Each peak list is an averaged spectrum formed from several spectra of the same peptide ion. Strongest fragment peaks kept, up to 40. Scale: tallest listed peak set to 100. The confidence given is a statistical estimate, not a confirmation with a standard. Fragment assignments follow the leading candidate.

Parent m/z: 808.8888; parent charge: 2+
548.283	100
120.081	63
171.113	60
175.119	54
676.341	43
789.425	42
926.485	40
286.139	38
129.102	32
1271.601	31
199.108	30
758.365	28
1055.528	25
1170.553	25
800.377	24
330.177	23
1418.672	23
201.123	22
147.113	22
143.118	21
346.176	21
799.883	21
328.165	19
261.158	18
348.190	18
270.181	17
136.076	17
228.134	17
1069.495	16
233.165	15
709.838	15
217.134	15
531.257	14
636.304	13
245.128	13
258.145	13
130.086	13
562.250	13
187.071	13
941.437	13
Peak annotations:
175.119	y1 +R
548.283	y4 +PFE
676.341	y5 +Q
789.425	y6 +L
926.485	y7 +H
1055.528	y8 +E
1170.553	y9 +D
1271.601	y10 +T
636.304	y10^2
1418.672	y11 +F
709.838	y11^2
758.365	y12^2 +P
199.108	b2 +TP
346.176	b3 +F
562.250	b5 +TD
941.437	b8 +EHL
1069.495	b9 +Q
531.257	y4-NH3
328.165	b3-H2O
171.113	a2
799.883	p-H2O^2
800.377	p-NH3^2
217.134	int PF-CO
245.128	int PF
120.081	imm F
Best match: TPFTDEHLQPFER - 99%
Modifications: none | Elemental formula: C73H105N19O23 | Explained intensity: 72% | Backbone bonds with an ion: 10 of 12 | Protein: Type I restriction enzyme EcoKI methylase subunit (hsdM, P08957) | Location: 391-403 | Residues whose order the peaks leave open: P10-E12

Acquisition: Sample organism: Escherichia coli. Precursors were fragmented using HCD.